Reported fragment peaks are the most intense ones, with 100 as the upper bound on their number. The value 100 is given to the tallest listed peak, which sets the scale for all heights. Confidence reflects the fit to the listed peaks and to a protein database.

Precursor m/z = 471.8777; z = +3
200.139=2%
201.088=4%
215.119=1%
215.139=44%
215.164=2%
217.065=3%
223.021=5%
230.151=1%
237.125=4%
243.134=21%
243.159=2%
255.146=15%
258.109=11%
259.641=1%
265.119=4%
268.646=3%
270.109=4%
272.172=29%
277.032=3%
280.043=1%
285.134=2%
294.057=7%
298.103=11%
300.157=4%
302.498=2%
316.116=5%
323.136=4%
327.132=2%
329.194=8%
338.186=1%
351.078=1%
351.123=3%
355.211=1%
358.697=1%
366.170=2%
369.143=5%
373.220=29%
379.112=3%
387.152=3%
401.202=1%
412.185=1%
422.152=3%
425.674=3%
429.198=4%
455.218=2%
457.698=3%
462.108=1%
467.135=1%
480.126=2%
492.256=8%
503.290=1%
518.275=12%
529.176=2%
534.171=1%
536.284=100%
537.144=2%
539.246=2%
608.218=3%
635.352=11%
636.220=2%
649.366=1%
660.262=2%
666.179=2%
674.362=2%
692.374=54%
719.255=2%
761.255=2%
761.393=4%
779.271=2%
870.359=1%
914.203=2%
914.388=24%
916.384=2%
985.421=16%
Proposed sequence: LEGEAC[Cysteinyl]GVYTPR
ID confidence: 90%
Other possibilities: none found
Mods: cysteinylation on C6
Elemental formula: C58H92N16O21S2
Theoretical neutral mass: 1412.6064 Da
Share of listed intensity explained: 81%
Source protein: Insulin-like growth factor-binding protein 2 (IGFBP2, P18065)
Position in protein: 93-104
Organism: Homo sapiens
Fragment assignments:
| m/z | ion |
|---|---|
| 536.284 | y(4) |
| 692.374 | y(6) |
| 215.139 | a(2) |
| 272.172 | y(2) |
| 373.220 | y(3) |
| 914.388 | y(7) |
| 243.134 | b(2) |
| 985.421 | y(8) |
| 255.146 | y(2)-NH3 |
| 518.275 | y(4)-H2O |
| 635.352 | y(5) |
| 298.103 | int(EGE-H2O) |
| 258.109 | int(GEA) |
| 294.057 | int(AC[Cysteinyl]) |
| 316.116 | int(EGE) |
| 300.157 | b(3) |
| 237.125 | int(YT-CO) |
| 265.119 | int(YT) |
| 429.198 | b(4) |
| 201.088 | int(EA) |
| 457.698 | y(7)++ |
| 379.112 | int(C[Cysteinyl]GV) |
| 268.646 | y(4)++ |
| 387.152 | int(EGEA) |
| 779.271 | b(7) |
| 480.126 | int(GEAC[Cysteinyl]) |
| 674.362 | y(6)-H2O |
| 761.255 | b(7)-H2O |
| 355.211 | y(3)-H2O |
| 401.202 | a(4) |
| 351.078 | int(AC[Cysteinyl]G) |
| 259.641 | y(4)-H2O++ |
| 280.043 | int(C[Cysteinyl]G) |

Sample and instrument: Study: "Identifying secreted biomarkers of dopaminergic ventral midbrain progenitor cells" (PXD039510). In terms of species, the sample is from Homo sapiens. Secreted proteins from human embryonic stem cell-derived caudal (dopaminergic) and rostral ventral midbrain progenitor cultures were compared by shotgun proteomics to find supernatant biomarkers for quality control of cell therapy products for Parkinson's disease. The two variants differ only by FGF8b addition at day 9 for the caudal condition; global supernatant and extracellular-vesicle enriched fractions were analysed. The sample: method: label-free LC-MS/MS, Q Exactive HF-X. Cleavage enzyme: trypsin. For these spectra the fragmentation method was HCD.